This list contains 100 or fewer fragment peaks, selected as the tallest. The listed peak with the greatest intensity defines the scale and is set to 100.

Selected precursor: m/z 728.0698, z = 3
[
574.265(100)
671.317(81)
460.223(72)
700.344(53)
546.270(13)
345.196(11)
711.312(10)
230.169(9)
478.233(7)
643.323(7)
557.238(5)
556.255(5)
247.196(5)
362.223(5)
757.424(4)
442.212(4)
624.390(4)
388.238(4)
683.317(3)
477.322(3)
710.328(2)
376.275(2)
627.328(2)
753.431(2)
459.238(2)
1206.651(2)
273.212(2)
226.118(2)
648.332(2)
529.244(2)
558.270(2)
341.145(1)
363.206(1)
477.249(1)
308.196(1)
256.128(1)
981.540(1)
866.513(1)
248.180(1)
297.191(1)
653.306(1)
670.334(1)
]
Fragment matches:
m/z 230.169: intact tag
m/z 256.128: b3-H2O
m/z 376.275: y1
m/z 477.322: y2
m/z 624.390: y3
m/z 753.431: y4
m/z 757.424: y11++
m/z 866.513: y5
m/z 981.540: y6
m/z 1206.651: y8
Match: TTAAPAGVPPLPQDLEFTK(+229.16), fairly confident
Formula: C97[13C]4H161N22[15N]O30 | Theoretical neutral mass: 2181.1884 Da | Precursor error: -0.4 ppm | Backbone bonds with an ion: 8 of 18 | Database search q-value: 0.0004 | Species: Felis catus | Observed mass: 2181.188 Da

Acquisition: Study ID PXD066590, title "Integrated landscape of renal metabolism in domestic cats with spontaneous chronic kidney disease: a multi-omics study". The sample originates from Felis catus. Experimental condition: material: kidney cortex. The digesting enzyme was trypsin. Mass spectrometer used: Orbitrap Fusion Lumos.